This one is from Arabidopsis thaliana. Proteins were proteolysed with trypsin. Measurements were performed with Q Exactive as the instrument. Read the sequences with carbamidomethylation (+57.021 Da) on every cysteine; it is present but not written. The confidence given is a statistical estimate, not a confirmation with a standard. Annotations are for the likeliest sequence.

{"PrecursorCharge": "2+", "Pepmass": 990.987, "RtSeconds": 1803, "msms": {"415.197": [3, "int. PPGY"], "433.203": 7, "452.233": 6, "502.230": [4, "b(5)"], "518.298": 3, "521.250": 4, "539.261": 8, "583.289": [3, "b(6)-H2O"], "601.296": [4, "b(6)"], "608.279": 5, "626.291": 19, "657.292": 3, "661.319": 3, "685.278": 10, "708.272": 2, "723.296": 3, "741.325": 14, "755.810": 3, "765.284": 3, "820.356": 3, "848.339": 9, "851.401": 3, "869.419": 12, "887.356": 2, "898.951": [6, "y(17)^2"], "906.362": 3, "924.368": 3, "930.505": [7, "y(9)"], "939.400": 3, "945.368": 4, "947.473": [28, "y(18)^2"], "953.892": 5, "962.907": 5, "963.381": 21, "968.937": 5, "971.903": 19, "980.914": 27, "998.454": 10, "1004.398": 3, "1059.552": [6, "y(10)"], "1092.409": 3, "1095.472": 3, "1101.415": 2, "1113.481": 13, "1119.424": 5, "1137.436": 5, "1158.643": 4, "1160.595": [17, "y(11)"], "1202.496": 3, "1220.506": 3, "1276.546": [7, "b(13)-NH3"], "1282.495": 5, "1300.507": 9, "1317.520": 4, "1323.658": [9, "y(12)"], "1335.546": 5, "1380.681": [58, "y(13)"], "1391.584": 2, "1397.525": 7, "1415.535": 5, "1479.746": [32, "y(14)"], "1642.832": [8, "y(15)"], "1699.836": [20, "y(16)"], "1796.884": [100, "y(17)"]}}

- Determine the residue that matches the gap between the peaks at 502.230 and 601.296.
  The residue matching the gap of 99.066 is valine (V), residue mass 99.068.

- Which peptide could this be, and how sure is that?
  1. SPPGYVGYTEGGQLTEAVR, high

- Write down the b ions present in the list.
  b5 and b6.

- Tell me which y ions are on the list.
  y9, y10, y11, y12, y13, y14, y15, y16, y17 and y18.

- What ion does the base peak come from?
  The ion y(17) gives the peak at m/z 1796.884; it corresponds to the last 17 residues (PGYVGYTEGGQLTEAVR), charge 1+.

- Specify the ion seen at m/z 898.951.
  mz=898.951; ion=y(17)^2; description=the last 17 residues (PGYVGYTEGGQLTEAVR), charge 2+